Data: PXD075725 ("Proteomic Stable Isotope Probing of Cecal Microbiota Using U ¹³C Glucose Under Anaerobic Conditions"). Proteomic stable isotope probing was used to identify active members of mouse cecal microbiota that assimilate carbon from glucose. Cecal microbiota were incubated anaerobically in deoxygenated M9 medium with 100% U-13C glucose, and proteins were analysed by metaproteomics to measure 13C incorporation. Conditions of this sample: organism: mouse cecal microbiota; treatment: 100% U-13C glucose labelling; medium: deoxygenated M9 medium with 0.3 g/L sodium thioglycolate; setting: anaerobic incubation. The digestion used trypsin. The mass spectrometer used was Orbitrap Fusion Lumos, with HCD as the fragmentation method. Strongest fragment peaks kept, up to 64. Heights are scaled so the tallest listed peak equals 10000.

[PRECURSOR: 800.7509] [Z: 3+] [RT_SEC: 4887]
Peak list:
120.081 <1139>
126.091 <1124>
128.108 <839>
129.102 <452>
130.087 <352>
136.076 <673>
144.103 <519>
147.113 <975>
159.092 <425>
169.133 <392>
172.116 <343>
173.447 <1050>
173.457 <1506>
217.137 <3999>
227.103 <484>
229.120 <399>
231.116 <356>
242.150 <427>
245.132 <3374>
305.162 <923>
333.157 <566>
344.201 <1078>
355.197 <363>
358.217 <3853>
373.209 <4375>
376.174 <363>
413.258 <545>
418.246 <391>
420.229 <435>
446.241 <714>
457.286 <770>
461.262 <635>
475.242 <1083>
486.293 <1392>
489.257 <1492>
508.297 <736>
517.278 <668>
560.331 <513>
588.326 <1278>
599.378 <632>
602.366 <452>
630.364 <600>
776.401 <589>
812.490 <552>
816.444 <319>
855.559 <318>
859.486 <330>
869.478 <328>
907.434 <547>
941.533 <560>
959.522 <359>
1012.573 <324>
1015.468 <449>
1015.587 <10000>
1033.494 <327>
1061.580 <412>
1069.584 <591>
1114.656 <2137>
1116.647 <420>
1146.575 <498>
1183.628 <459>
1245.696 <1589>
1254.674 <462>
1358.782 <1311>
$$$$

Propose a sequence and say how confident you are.
GAGFIALWC(cam)GIANGAENVLLPEK
Conf.: 0.99
Competing matches: none

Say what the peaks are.
120.081 is imm. F; 129.102 is y1-H2O; 130.087 is y1-NH3; 147.113 is y1; 159.092 is imm. W; 242.150 is internal GIA; 305.162 is a4; 333.157 is b4; 355.197 is y3-H2O; 373.209 is y3; 418.246 is a5; 446.241 is b5; 486.293 is y4; 517.278 is b6; 599.378 is y5; 602.366 is a7; 630.364 is b7; 812.490 is y7; 816.444 is b8; 941.533 is y8; 1012.573 is y9; 1033.494 is b10; 1069.584 is y10; 1146.575 is b11; 1183.628 is y11; 1254.674 is y12

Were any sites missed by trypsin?
Zero.